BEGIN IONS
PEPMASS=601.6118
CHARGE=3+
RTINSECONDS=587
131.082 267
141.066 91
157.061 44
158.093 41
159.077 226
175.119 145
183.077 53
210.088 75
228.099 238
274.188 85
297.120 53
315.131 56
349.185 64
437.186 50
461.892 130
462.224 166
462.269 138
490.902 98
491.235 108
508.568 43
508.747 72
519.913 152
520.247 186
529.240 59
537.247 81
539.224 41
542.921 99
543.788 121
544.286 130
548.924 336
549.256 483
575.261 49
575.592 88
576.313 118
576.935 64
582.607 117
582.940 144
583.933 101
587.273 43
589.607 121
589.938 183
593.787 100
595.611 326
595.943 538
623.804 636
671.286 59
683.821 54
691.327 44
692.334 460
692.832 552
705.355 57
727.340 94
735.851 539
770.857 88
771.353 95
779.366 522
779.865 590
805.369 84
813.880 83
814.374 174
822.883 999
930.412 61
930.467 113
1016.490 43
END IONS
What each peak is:
175.12: y1 +R
349.19: y3 +SS
462.27: y4 +I
576.31: y5 +N
705.36: y6 +E
930.47: y8 +PQ
543.79: y9^2+ +R
623.80: y10^2+ +C[+57.0215]
692.33: y11^2+ +H
735.85: y12^2+ +S
779.37: y13^2+ +S
519.91: y13^3+
822.88: y14^2+ +S
548.92: y14^3+
582.61: y15^3+ +T
159.08: b2 +GT
437.19: b8^2+
671.29: b12^2+
771.35: b14^2+ +IS
158.09: y1-17
683.82: y11-17^2+
727.34: y12-17^2+
770.86: y13-17^2+
813.88: y14-18^2+
814.37: y14-17^2+
141.07: b2-18
228.10: b3-18
315.13: b4-18
539.22: b6-18
131.08: a2
595.61: precursor-18^3+
595.94: precursor-17^3+
520.25: y13^3+ isotope
544.29: y9^2+ isotope
549.26: y14^3+ isotope
582.94: y15^3+ isotope
692.83: y11^2+ isotope
779.87: y13^2+ isotope
Sequence: GTSSSHC[+57.0215]RPQENISSR 99%
Precursor error: +0.6 ppm
From protein: Histone-lysine N-methyltransferase SETD5 (SETD5, Q9C0A6)
Taxon: Homo sapiens
Precursor neutral mass: 1801.814 Da
Stretches of unproven order: P9-Q10

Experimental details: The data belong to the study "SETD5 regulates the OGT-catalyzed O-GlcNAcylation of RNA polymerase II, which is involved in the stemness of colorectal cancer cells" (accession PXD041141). The sample material stems from Homo sapiens. Sample conditions: material: cells; genotype: overexpression of Flag-tagged SETD5 and OGT; treatment: Thiamet-G (OGA inhibitor); extract: anti-FLAG immunoprecipitation, SETD5 gel band in-gel tryptic digest. Proteins were proteolysed with trypsin. Fragment spectra were generated by HCD and measured on Orbitrap Fusion Lumos.